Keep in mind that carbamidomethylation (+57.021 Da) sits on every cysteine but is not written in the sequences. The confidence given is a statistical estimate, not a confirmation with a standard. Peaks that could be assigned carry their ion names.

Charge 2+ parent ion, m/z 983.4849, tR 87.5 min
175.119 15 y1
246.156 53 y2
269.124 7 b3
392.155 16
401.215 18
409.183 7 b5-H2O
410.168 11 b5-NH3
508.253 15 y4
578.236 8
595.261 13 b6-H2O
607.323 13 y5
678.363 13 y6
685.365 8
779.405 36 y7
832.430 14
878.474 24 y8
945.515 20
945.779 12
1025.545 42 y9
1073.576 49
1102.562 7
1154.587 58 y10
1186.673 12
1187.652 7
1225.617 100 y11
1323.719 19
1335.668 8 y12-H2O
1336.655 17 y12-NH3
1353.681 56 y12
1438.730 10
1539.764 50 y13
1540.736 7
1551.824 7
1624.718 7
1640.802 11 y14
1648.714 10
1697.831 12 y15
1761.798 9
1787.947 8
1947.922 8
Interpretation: GPNGTWQAEFVTAVFDAR
Confidence in the match: good, 90%
Explained intensity: 69%; Cleavages seen: 14 of 17; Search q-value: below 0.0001; From protein: Phosphatidate phosphatase APP1 catalytic domain-containing protein (SMACR_08329, A0A8S8ZKM2); Protein positions: 80-97; Observed mass: 1964.955 Da; Order not shown by the fragments: G1-N3, F15-D16

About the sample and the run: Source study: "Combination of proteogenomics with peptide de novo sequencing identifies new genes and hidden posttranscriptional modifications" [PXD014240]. Organism of origin: Sordaria macrospora. Sample conditions: strain: R19027 (wild type); genotype: wild type; genome: PRJNA391581; material: mycelium; time: 7 days; medium: BMM liquid medium; method: trypsin digestion, pH 8. Enzymatic digestion was performed using trypsin.